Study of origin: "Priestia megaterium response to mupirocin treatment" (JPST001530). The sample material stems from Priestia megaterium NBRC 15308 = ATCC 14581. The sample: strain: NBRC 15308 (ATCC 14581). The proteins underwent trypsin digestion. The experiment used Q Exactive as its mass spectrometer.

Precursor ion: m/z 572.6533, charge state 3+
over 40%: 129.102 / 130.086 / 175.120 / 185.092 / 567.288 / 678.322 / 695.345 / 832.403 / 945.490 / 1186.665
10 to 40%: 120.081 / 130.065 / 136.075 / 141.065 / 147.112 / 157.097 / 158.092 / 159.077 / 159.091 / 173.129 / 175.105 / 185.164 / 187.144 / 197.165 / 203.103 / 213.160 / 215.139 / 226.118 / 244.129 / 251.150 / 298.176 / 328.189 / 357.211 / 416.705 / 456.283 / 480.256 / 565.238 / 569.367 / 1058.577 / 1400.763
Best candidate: TTLVDKLLHQSGTFR
Conf.: secure, 99%
Alternatives: none
Mods: none
Chemical formula: C76H126N22O23
Monoisotopic mass: 1714.9366 Da
From protein: Large ribosomal subunit assembly factor BipA (typA, A0A0B6AM43)
Residues: 21-35
Protein's organism: Priestia megaterium
Measured neutral mass: 1714.938 Da
Order not fixed by the main ion series: V4-D5, G12-F14
Peak assignments:
imm. F	120.081
int. GT-H2O	141.065
y1-NH3	158.092
int. GT	159.077
a2	175.105
y1	175.120
b2-H2O	185.092
int. LV-CO	185.164
int. TL-CO	187.144
b2	203.103
int. LV	213.160
int. TL	215.139
int. DK	244.129
int. LH	251.150
b3-H2O	298.176
int. LVD	328.189
int. DKL	357.211
y7++	416.705
int. LVDK	456.283
y4	480.256
y5	567.288
y6-NH3	678.322
y6	695.345
y7	832.403
y8	945.490
y9	1058.577
y10	1186.665
y12	1400.763